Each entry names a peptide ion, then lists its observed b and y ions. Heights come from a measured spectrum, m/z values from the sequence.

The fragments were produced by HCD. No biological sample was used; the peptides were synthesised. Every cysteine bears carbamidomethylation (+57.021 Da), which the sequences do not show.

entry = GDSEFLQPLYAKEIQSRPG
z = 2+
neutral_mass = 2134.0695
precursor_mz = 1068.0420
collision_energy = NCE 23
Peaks
1358.7427 : 100% "y12", 981.9996 : 72% "b17^2", 982.0178 : 72% "y17^2", 777.3414 : 28% "b7", 649.2828 : 21% "b6", 1486.8013 : 18% "y13", 985.5425 : 15% "y9", 800.4463 : 14% "y14^2"
1148.6058 : 13% "y10", 786.4105 : 12% "y7", 873.9805 : 12% "y15^2", 536.1987 : 12% "b5", 679.8750 : 10% "y12^2", 657.3679 : 8% "y6", 1150.5415 : 8% "b10", 914.5054 : 7% "y8"
544.2838 : 7% "y5", 1221.5786 : 5% "b11", 1599.8854 : 5% "y14", 743.9042 : 5% "y13^2", 987.4782 : 5% "b9", 1478.7162 : 4% "b13", 389.1303 : 3% "b4", 416.2252 : 3% "y4"
329.1932 : 3% "y3"

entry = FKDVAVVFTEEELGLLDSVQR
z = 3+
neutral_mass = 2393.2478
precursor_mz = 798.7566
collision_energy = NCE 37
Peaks
887.4945 : 100% "y8", 489.2780 : 60% "y4", 717.3890 : 56% "y6", 604.3049 : 48% "y5", 1000.5786 : 24% "y9", 490.2660 : 21% "b4", 175.1190 : 20% "y1", 759.4399 : 20% "b7"
660.3715 : 20% "b6", 830.4730 : 18% "y7", 561.3031 : 9% "b5", 303.1775 : 9% "y2", 391.1976 : 9% "b3", 906.5084 : 8% "b8", 402.2459 : 7% "y3", 1258.6637 : 6% "y11"

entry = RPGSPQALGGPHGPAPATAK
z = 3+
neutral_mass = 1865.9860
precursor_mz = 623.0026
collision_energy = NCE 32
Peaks
623.3260 : 100% "b6", 690.8602 : 16% "b15^2", 622.8409 : 16% "y14^2", 147.1128 : 10% "y1", 712.3988 : 8% "y8", 606.8152 : 7% "b13^2", 774.9052 : 7% "b17^2", 578.3045 : 7% "b12^2"
218.1499 : 6% "y2", 921.4901 : 6% "b10", 860.9475 : 5% "b19^2", 655.3774 : 5% "y7", 825.4290 : 4% "b18^2", 694.3631 : 4% "b7", 487.2875 : 4% "y5", 319.1976 : 4% "y3"
1060.5535 : 3% "y12", 530.7803 : 3% "y12^2", 347.6852 : 3% "b7^2", 807.4233 : 2% "y18^2", 807.4471 : 2% "b8", 849.4577 : 2% "y9", 502.2696 : 2% "y11^2", 473.7589 : 2% "y10^2"
312.1666 : 1% "b6^2", 735.3966 : 1% "y16^2", 432.7379 : 1% "b9^2"

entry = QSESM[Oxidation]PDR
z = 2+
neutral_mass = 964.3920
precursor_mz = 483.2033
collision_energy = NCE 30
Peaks
387.1987 : 100% "y3", 621.2661 : 25% "y5", 175.1190 : 23% "y1", 750.3087 : 17% "y6", 534.2341 : 16% "y4", 837.3407 : 12% "y7", 311.1367 : 6% "y5^2", 216.0979 : 5% "b2"
290.1459 : 1% "y2", 267.6207 : 1% "y4^2", 345.1405 : 1% "b3"

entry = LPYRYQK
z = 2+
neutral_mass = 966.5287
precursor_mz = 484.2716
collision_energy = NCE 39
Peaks
854.4519 : 100% "y6", 427.7296 : 91% "y6^2", 147.1128 : 67% "y1", 757.3992 : 64% "y5", 594.3358 : 15% "y4", 211.1441 : 12% "b2"

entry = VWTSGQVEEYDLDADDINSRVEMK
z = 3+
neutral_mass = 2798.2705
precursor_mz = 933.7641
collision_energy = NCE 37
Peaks
286.1550 : 100% "b2", 1277.6155 : 85% "y11", 1091.5514 : 81% "y9", 976.5244 : 69% "y8", 1392.6423 : 60% "y12", 863.4404 : 52% "y7", 1206.5784 : 50% "y10", 1505.7264 : 42% "y13"
1620.7534 : 38% "y14", 147.1128 : 38% "y1", 278.1533 : 38% "y2", 749.3975 : 30% "y6", 407.1959 : 21% "y3", 387.2027 : 21% "b3", 506.2643 : 16% "y4", 758.3832 : 15% "b7"
1912.8593 : 13% "y16"

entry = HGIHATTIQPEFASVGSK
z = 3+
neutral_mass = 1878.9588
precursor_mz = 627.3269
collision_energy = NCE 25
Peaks
480.2565 : 100% "b9^2", 921.4677 : 95% "y9", 461.2375 : 59% "y9^2", 359.6852 : 21% "b7^2", 831.4471 : 19% "b8", 516.2678 : 18% "b5", 416.2272 : 17% "b8^2", 959.5057 : 17% "b9"
695.3723 : 14% "y7", 718.3631 : 12% "b7", 718.3750 : 12% "y14^2", 348.1898 : 8% "y7^2", 1049.5262 : 7% "y10", 824.4149 : 7% "y8", 477.2667 : 6% "y5", 548.3038 : 6% "y6"
147.1128 : 6% "y1", 617.3154 : 5% "b6", 309.1613 : 5% "b6^2", 525.2667 : 3% "y10^2", 593.3042 : 3% "b11^2", 291.1663 : 3% "y3", 445.2306 : 3% "b4", 390.2347 : 2% "y4"

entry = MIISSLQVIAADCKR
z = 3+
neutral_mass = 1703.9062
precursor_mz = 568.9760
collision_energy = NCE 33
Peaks
833.4298 : 100% "y7", 720.3458 : 74% "y6", 932.4982 : 53% "y8", 245.1318 : 46% "b2", 674.3561 : 33% "y12^2", 175.1190 : 31% "y1", 649.3086 : 30% "y5", 1060.5568 : 30% "y9"
730.8981 : 26% "y13^2", 630.8401 : 10% "y11^2", 463.2446 : 9% "y3", 787.4402 : 7% "y14^2", 578.2715 : 7% "y4", 530.7820 : 7% "y9^2"

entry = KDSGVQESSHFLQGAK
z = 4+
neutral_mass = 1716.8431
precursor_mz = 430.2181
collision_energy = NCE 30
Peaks
388.1827 : 100% "b4", 487.2511 : 58% "b5", 147.1128 : 52% "y1", 663.3824 : 45% "y6", 487.7563 : 40% "y9^2", 244.1292 : 39% "b2", 400.7243 : 37% "y7^2", 275.1714 : 35% "y3"
516.3140 : 29% "y5", 444.2403 : 20% "y8^2", 403.2299 : 18% "y4", 552.2776 : 16% "y10^2", 800.4413 : 11% "y7", 218.1499 : 10% "y2", 616.3069 : 10% "y11^2", 974.5054 : 9% "y9"
331.1612 : 8% "b3", 615.3097 : 4% "b6", 887.4734 : 4% "y8"

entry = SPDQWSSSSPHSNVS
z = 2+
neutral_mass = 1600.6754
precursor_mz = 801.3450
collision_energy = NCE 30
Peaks
428.1776 : 100% "b4", 988.4330 : 98% "y10", 640.3049 : 78% "y6", 1174.5123 : 61% "y11", 300.1190 : 56% "b3", 699.2895 : 55% "b13^2", 614.2569 : 53% "b5", 748.8237 : 42% "b14^2"
901.4010 : 37% "y9", 185.0921 : 30% "b2", 727.3369 : 23% "y7", 814.3690 : 22% "y8", 598.7520 : 20% "b11^2", 757.8290 : 20% "y14^2", 543.2521 : 19% "y5", 642.2680 : 19% "b12^2"
701.2889 : 16% "b6", 1417.5979 : 13% "y13", 1196.4967 : 8% "b11", 1302.5709 : 7% "y12", 962.3850 : 6% "b9", 205.1183 : 5% "y2", 788.3210 : 5% "b7", 875.3530 : 5% "b8"
406.1932 : 4% "y4", 1059.4377 : 2% "b10", 1283.5287 : 2% "b12", 651.7891 : 2% "y12^2", 587.7598 : 2% "y11^2", 319.1612 : 1% "y3"